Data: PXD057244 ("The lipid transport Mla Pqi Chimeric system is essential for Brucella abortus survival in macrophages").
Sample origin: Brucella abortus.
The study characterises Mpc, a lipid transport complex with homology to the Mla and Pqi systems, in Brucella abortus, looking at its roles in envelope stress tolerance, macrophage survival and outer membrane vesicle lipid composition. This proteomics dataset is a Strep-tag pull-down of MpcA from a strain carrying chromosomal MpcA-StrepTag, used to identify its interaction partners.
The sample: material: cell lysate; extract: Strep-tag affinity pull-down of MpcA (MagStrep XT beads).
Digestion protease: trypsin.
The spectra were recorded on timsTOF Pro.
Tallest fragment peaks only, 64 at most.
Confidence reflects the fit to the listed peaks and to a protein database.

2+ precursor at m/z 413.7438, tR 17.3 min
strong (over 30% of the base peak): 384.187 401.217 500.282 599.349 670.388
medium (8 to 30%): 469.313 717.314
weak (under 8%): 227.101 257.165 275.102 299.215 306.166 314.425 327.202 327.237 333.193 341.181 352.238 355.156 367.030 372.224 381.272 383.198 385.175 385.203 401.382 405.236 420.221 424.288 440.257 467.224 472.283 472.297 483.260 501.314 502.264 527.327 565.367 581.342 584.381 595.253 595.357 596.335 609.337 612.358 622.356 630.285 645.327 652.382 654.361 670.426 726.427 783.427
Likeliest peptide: GVAVVPER, 99%
Modified residues: none
Calculated monoisotopic mass: 825.4709 Da
Intensity explained: 66%
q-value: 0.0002
Source protein: Isoleucine--tRNA ligase (ileS, P0C123)
Position in protein: 923-930
Order not fixed by the main ion series: G1-V2, P6-R8
Marked peaks:
ion	m/z
y3	401.217
y4	500.282
y5	599.349
y6	670.388
b4	327.202
y3-NH3	384.187
y4-NH3	483.260
y5-H2O	581.342
y6-H2O	652.382
internal-PE	227.101